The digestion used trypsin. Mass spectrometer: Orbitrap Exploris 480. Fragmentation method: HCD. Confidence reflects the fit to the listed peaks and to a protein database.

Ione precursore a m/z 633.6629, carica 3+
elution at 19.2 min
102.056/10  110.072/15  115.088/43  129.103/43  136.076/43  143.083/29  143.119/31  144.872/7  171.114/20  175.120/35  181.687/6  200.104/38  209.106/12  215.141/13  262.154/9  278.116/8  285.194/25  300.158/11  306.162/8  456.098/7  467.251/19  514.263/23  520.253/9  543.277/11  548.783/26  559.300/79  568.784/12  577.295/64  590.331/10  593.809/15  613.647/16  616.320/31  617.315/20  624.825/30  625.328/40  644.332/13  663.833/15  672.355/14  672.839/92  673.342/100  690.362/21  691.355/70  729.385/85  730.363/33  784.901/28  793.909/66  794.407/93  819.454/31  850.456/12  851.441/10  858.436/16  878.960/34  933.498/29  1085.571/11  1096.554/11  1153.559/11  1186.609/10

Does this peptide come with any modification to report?
No modifications to list.

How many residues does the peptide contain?
19 residues.

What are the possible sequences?
AAGLELGTTGGIKTDAHMR
How sure: 0.90

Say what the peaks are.
| m/z | ion |
|---|---|
| 102.056 | immonium E |
| 110.072 | immonium H |
| 115.088 | a2 |
| 143.083 | b2 |
| 175.120 | y1 |
| 200.104 | b3 |
| 300.158 | int. GLE |
| 306.162 | y2 |
| 514.263 | y4 |
| 593.809 | y11 2+ |
| 644.332 | y12 2+ |
| 663.833 | y13-H2O 2+ |
| 672.839 | y13 2+ |
| 673.342 | y13 2+ M+1 |
| 729.385 | y14 2+ |
| 784.901 | y15-H2O 2+ |
| 793.909 | y15 2+ |
| 794.407 | y15 2+ M+1 |
| 850.456 | y16 2+ |
| 858.436 | y7 |
| 878.960 | y17 2+ |
| 1085.571 | y10 |
| 1186.609 | y11 |

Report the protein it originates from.
Pyridine nucleotide-disulfide oxidoreductase (C3Y92_12115, A0A4P6HL50, Solidesulfovibrio carbinolicus), residues 264 to 282.